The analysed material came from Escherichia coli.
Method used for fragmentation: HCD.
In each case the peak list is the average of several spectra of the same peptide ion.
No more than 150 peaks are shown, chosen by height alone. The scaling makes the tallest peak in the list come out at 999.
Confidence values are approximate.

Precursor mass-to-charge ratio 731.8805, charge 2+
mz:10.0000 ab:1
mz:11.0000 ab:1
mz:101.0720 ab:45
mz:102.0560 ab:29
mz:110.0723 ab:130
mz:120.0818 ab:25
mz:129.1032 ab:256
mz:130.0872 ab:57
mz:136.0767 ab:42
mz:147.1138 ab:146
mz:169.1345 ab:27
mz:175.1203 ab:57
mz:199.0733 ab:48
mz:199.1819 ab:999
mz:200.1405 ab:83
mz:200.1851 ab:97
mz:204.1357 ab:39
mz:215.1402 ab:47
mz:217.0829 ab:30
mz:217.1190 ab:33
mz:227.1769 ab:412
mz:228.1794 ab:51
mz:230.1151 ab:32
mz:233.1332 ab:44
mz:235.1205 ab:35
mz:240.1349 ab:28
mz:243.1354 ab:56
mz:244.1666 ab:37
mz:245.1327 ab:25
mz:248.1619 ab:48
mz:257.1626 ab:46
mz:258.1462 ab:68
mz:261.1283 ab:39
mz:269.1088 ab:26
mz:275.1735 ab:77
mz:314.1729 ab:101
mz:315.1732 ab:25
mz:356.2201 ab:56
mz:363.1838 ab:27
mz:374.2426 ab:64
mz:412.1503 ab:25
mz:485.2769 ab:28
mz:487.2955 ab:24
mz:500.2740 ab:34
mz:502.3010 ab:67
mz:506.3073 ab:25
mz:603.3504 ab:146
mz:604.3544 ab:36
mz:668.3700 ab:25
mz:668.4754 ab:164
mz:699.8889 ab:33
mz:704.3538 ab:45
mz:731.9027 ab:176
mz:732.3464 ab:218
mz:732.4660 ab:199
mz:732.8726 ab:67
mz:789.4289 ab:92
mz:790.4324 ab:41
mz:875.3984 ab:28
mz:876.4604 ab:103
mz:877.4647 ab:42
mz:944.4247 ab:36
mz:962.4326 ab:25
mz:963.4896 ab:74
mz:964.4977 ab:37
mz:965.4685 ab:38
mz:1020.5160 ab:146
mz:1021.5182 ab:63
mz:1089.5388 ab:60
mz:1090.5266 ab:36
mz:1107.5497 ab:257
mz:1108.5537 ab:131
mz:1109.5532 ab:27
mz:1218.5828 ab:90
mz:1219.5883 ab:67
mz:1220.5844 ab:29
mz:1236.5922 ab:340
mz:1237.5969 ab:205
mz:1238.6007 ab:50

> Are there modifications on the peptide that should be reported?
No, nothing to report.

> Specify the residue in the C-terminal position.
That is lysine (K).

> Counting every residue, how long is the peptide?
It has 13 residues.

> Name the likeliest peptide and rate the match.
1. LIESGSSWTQVQK	high, 99%

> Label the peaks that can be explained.
199.1819  a2
227.1769  b2
1236.5922  y11
1107.5497  y10
129.1032  y1-18
1237.5969  y11 M+1
147.1138  y1
603.3504  y5
1020.5160  y9
1108.5537  y10 M+1
876.4604  y7
200.1851  a2 M+1
789.4289  y6
1218.5828  y11-18
275.1735  y2
963.4896  y8
258.1462  y2-17
502.3010  y4
1219.5883  y11-18 M+1
374.2426  y3
1021.5182  y9 M+1
130.0872  y1-17
356.2201  b3
243.1354  internal IE
228.1794  b2 M+1
1238.6007  y11 M+2
199.0733  internal ES-18
215.1402  internal IE-28
257.1626  y2-18
101.0720  imm Q
877.4647  y7 M+1
790.4324  y6 M+1
964.4977  y8 M+1
604.3544  y5 M+1
1090.5266  y10-17
500.2740  b5
230.1151  internal TQ
217.0829  internal ES
102.0560  imm E
1220.5844  y11-18 M+2
485.2769  y4-17
1109.5532  y10 M+2